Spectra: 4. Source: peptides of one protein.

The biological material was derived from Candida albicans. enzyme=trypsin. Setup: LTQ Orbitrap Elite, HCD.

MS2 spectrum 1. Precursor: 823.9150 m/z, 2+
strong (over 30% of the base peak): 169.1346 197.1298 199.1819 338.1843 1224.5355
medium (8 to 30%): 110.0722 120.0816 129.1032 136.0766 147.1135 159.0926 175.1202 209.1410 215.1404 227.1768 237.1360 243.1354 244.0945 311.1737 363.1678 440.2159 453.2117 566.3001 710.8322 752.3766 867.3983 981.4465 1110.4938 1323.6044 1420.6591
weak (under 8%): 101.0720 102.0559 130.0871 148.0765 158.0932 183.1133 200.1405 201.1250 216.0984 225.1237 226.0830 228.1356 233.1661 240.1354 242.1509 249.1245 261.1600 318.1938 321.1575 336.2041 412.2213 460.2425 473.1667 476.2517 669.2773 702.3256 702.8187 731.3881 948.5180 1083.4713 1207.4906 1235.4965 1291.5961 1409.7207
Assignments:
338.1843 → y2
169.1346 → internal PV-CO
1224.5355 → y9
197.1298 → internal PV
199.1819 → a2
752.3766 → y5
1420.6591 → y11
981.4465 → y7
710.8322 → y11^2
311.1737 → internal PVN
1323.6044 → y10
136.0766 → Imm-Y
175.1202 → y1
453.2117 → y3
227.1768 → b2
159.0926 → Imm-W
1110.4938 → y8
244.0945 → internal NE
440.2159 → internal PVNE
566.3001 → y4
867.3983 → y6
702.3256 → y11-NH3^2
216.0984 → internal NE-CO
102.0559 → Imm-E
158.0932 → y1-NH3
226.0830 → internal NE-H2O
321.1575 → y2-NH3
473.1667 → internal NEND
Top candidate: LLPVNENDWIDYR
Match confidence: confident

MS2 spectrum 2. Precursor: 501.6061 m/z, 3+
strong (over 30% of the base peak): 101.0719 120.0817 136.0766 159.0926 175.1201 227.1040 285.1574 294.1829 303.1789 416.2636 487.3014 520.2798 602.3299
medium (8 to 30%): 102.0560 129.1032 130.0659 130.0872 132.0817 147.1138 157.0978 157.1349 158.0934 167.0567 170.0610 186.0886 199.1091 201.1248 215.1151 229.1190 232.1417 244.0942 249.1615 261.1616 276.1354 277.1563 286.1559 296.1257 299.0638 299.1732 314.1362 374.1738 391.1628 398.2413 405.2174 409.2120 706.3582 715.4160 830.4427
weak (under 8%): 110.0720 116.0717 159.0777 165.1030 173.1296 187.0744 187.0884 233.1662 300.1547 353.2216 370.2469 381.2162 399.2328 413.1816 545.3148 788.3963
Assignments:
120.0817 → Imm-F
602.3299 → y6
303.1789 → y3
487.3014 → y5
285.1574 → b3
416.2636 → y4
101.0719 → Imm-Q
175.1201 → y1
129.1032 → a2
201.1248 → internal DL-CO
232.1417 → y2
186.0886 → internal GQ
158.0934 → y1-NH3
286.1559 → y3-NH3
830.4427 → y8
244.0942 → internal QD
215.1151 → y2-NH3
229.1190 → internal DL
299.1732 → internal GQL
391.1628 → internal FQD
276.1354 → internal FQ
157.0978 → b2
398.2413 → b4
715.4160 → y7
261.1616 → internal LF
381.2162 → b4-NH3
300.1547 → internal LDA
159.0777 → internal DA-CO
370.2469 → a4
399.2328 → y4-NH3
788.3963 → b7
187.0744 → internal DA
545.3148 → b5
233.1662 → internal LF-CO
Top candidate: VGQLFQDLDALAGR
Match confidence: confident

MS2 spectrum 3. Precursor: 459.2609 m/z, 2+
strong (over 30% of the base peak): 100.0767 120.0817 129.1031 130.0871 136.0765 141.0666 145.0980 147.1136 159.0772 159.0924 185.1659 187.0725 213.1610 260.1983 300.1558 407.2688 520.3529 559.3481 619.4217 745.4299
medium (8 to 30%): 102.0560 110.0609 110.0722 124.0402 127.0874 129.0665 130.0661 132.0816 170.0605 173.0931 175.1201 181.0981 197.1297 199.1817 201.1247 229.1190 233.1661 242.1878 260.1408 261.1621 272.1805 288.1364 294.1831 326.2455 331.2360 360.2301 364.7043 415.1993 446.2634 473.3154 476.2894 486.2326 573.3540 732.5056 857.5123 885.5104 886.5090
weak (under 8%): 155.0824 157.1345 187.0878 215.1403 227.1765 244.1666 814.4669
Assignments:
147.1136 → y1
159.0924 → Imm-W
129.1031 → y1-H2O
260.1983 → y2
130.0871 → y1-NH3
145.0980 → a2
559.3481 → y5
745.4299 → y6
446.2634 → y4
331.2360 → y3
173.0931 → b2
364.7043 → y6-NH3^2
415.1993 → internal WLD
242.1878 → y2-H2O
155.0824 → b2-H2O
Top candidate: ATWLDALK
Match confidence: confident
Likely co-fragmented peptide: GEIVLFLK/2 at m/z 459.79, with b2 187.0725, b3 300.1558, y3 407.2688, y4 520.3529, y5 619.4217, y6 732.5056

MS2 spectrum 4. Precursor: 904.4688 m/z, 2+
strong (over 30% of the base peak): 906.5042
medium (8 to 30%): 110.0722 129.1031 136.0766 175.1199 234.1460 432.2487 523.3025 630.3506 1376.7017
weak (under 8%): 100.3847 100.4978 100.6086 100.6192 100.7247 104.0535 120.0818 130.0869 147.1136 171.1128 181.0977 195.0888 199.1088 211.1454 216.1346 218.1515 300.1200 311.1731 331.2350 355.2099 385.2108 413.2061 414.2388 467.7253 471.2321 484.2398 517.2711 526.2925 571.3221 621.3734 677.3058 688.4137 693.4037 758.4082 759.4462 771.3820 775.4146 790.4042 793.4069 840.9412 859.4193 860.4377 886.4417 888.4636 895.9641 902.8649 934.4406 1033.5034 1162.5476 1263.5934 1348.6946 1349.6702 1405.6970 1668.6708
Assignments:
432.2487 → y4
136.0766 → Imm-Y
234.1460 → y2
129.1031 → y1-H2O
1376.7017 → b12
147.1136 → y1
1348.6946 → a12
895.9641 → precursor-NH3^2
934.4406 → b8
771.3820 → b7
414.2388 → y4-H2O
471.2321 → b4
1263.5934 → b11
1162.5476 → b10
467.7253 → b8^2
1033.5034 → b9
216.1346 → y2-H2O
758.4082 → y7-NH3
130.0869 → y1-NH3
775.4146 → y7
Top candidate: RAQDTAQYVETLPTSK
Match confidence: confident

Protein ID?
HotDog ACOT-type domain-containing protein (CAALFM_C404160WA, Q5A5V8).

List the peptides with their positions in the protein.
ATWLDALK (68-75), VGQLFQDLDALAGR (135-148), LLPVNENDWIDYR (249-261), RAQDTAQYVETLPTSK (492-507).

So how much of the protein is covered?
Covered: 51 of 507 residues = 10%.